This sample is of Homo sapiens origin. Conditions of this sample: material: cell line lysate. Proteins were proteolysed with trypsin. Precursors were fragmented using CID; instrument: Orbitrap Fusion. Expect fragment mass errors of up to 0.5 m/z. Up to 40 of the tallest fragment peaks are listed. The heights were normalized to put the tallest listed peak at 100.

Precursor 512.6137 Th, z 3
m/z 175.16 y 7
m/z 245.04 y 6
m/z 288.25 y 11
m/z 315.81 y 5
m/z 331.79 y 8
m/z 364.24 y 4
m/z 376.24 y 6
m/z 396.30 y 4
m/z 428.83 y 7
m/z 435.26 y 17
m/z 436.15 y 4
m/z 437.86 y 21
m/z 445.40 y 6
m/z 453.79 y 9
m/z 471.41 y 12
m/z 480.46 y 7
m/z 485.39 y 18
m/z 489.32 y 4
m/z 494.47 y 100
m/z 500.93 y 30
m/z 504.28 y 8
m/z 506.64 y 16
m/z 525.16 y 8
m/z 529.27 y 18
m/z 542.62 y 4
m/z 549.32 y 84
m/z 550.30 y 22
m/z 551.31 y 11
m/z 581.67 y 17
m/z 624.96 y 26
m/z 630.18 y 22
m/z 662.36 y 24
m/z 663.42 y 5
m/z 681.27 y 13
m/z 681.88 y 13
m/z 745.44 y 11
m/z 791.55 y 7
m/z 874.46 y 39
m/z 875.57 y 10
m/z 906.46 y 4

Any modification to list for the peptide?
Yes, it bears a TMT 6/10/11-plex tag on the N-terminus.

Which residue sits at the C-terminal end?
Arginine (R).

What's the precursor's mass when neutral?
The expression (m/z − 1.00728) × 3 evaluates to 1534.819 Da.

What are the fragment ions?
ion	m/z
y1 +R	175.16
y2 +L	288.25
y3 +F	435.26
y4 +N	549.32
y5 +I	662.36
y5^2	331.79
y6 +E	791.55
y6^2	396.30
y7 +D	906.46
y7^2	453.79
y8^2 +T	504.28
b3 +[TMT6plex]-EGL	529.27
b5 +TD	745.44
b6 +E	874.46
b6^2	437.86
b7^2 +I	494.47
b9^2 +NF	624.96
b10^2 +L	681.27
b5-18^2	364.24
b6-18^2	428.83
b7-18^2	485.39
precursor-18^3	506.64
y3 13C	436.15
y4 13C	550.30
y5 13C	663.42
b6 13C	875.57

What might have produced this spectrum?
  [TMT6plex]-EGLTDEINFLR (99%)

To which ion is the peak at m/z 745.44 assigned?
Identity of m/z 745.44: b5 - the first 5 residues (EGLTD), charge 1+.